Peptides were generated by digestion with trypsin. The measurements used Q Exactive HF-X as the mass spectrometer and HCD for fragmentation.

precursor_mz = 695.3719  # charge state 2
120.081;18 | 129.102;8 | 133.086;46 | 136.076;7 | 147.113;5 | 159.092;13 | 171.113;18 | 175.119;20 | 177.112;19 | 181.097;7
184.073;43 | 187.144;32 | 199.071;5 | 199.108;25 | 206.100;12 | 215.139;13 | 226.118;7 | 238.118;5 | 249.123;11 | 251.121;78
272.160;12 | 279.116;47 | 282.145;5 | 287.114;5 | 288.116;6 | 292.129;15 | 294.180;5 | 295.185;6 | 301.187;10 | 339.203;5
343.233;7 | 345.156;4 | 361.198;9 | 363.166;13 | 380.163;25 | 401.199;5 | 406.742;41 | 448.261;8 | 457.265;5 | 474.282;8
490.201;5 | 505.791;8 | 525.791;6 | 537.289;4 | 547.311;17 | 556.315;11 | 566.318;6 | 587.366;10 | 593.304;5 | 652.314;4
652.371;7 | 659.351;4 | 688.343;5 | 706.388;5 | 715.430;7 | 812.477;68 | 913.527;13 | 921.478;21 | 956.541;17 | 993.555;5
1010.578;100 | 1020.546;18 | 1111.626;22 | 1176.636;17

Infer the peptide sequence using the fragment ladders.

A precursor at m/z 695.3719 with charge 2+ means a neutral mass of 1388.729 Da.

Reading the y ions from the C-terminus, with water plus a proton (19.018) as the start:
y1 175.119: +156.101 = R
y2 361.198: +186.079 = W
y3 474.282: +113.084 = L/I
y4 587.366: +113.084 = L/I
y5 715.430: +128.064 = Q
y6 812.477: +97.047 = P
y7 913.527: +101.050 = T
y8 1010.578: +97.051 = P
y9 1111.626: +101.048 = T
From the last y ion to the whole peptide (MH+): 278.11 = possibly F + M (order not shown)

The b-ion series, read from the N-terminus, with a start of 1.007 (one proton):
b2 279.116: +278.109 = possibly D + Y, or F + M (order not shown)
b3 380.163: +101.047 = T

So far the sequence reads <278.109>TPTPQLLWR, with masses in place of the unread parts. L stands for leucine or isoleucine, which have the same mass.

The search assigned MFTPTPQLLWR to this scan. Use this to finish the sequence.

MF accounts for the 278.109 gap (calc. 278.109).
The peptide's calculated mass is 1388.727 Da.

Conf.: 99%
Fragment assignments: y1 = 175.119, y2 = 361.198, y3 = 474.282, y4 = 587.366, y5 = 715.430, y6 = 812.477, y6++ = 406.742, y7 = 913.527, y7++ = 457.265, y8 = 1010.578, y8++ = 505.791, y9 = 1111.626, y9++ = 556.315, b2 = 279.116, b3 = 380.163, y7-H2O++ = 448.261, y8-NH3 = 993.555, y9-H2O++ = 547.311, a2 = 251.121, int TP-CO = 171.113, int TP-H2O = 181.097, int TP = 199.108, int PQ = 226.118, int FT = 249.123, int PQL = 339.203, F immonium = 120.081, W immonium = 159.092